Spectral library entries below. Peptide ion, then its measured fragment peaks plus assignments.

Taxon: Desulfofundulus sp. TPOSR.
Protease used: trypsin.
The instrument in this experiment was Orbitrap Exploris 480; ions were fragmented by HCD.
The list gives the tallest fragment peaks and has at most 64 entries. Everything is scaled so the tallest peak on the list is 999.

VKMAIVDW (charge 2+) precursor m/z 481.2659
104.053,111 <imm. M>
129.103,735
130.066,228
132.082,260
143.119,135
147.115,110
158.062,92
159.093,999 <imm. W>
170.061,711
175.091,117
176.441,79
183.151,339
188.072,830
203.086,94
204.136,239
205.098,486 <y1>
209.794,69
211.146,198 <b2-NH3>
215.106,105
228.171,121 <b2>
256.168,99
302.115,116 <y2-H2O>
316.170,202 <MAI internal>
320.126,474 <y2>
359.175,164
379.656,112
425.151,450
430.254,125 <b4>
437.219,85
448.210,141
472.265,123 <p-H2O++>
486.028,80
543.338,167 <b5>
544.276,582
563.232,178
642.413,95 <b6>
658.372,130
674.269,131
691.334,157
757.430,150 <b7>
859.389,110
877.423,371
Chance of being right: 99%